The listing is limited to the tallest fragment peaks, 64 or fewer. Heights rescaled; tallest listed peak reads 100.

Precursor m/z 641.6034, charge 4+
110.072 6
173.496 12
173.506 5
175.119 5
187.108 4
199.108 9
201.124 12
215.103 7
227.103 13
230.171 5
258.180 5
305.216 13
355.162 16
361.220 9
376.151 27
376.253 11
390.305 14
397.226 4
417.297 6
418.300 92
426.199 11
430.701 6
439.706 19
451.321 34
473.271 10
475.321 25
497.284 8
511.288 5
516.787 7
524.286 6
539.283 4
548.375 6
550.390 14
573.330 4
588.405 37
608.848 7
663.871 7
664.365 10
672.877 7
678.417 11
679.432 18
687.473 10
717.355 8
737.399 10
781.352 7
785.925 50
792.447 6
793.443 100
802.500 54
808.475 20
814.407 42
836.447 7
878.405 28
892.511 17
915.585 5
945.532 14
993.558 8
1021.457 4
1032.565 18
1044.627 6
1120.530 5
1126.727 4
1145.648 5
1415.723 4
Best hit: (+304.21)-LPYDVTPEQALSHEEVK(+304.21), probability 99%
PTMs: a TMTpro tag on the N-terminus and a TMTpro tag on K17
Molecular formula: C103[13C]14H185N23[15N]4O36
Theoretical neutral mass: 2562.3827 Da
Error: +0.7 ppm
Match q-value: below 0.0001
Source protein: Ras GTPase-activating-like protein IQGAP1 (Iqgap1, Q9JKF1)
Precursor neutral mass: 2562.384 Da
Order not shown by the fragments: P2-Y3
Fragment ions:
110.072 6 H immonium
173.496 12 none
173.506 5 none
175.119 5 none
187.108 4 internal DV-CO
199.108 9 internal TP
201.124 12 internal VT
215.103 7 internal DV
227.103 13 internal PE
230.171 5 none
258.180 5 none
305.216 13 tag ion
355.162 16 internal PEQ
361.220 9 none
376.151 27 internal PYD
376.253 11 none
390.305 14 a1
397.226 4 none
417.297 6 none
418.300 92 b1
426.199 11 internal PEQA
430.701 6 none
439.706 19 none
451.321 34 y1
473.271 10 y5++
475.321 25 none
497.284 8 none
511.288 5 none
516.787 7 y6++
524.286 6 y11+++
539.283 4 internal PEQAL
548.375 6 none
550.390 14 y2
573.330 4 y7++
588.405 37 none
608.848 7 y8++
663.871 7 y9-H2O++
664.365 10 y9-NH3++
672.877 7 y9++
678.417 11 b3
679.432 18 y3
687.473 10 none
717.355 8 none
737.399 10 y10++
781.352 7 none
785.925 50 y11++
792.447 6 none
793.443 100 b4
802.500 54 none
808.475 20 y4
814.407 42 none
836.447 7 y12++
878.405 28 none
892.511 17 b5
915.585 5 none
945.532 14 y5
993.558 8 b6
1021.457 4 none
1032.565 18 y6
1044.627 6 none
1120.530 5 none
1126.727 4 none
1145.648 5 y7
1415.723 4 none
Further peaks fit a co-eluting peptide: (+304.21)-AVLVDLEPGTM(+15.99)DSVR (3+, m/z 641.35): 175.119 (y1); 361.220 (y3); 475.321 (b2); 588.405 (b3); 687.473 (b4); 781.352 (y7); 802.500 (b5); 878.405 (y8); 915.585 (b6); 1044.627 (b7); 1120.530 (y10)

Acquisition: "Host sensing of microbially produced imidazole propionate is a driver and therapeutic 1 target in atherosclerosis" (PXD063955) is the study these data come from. The sample was sourced from Mus musculus. Protease: trypsin. Spectra were acquired by HCD fragmentation; the instrument was Orbitrap Fusion.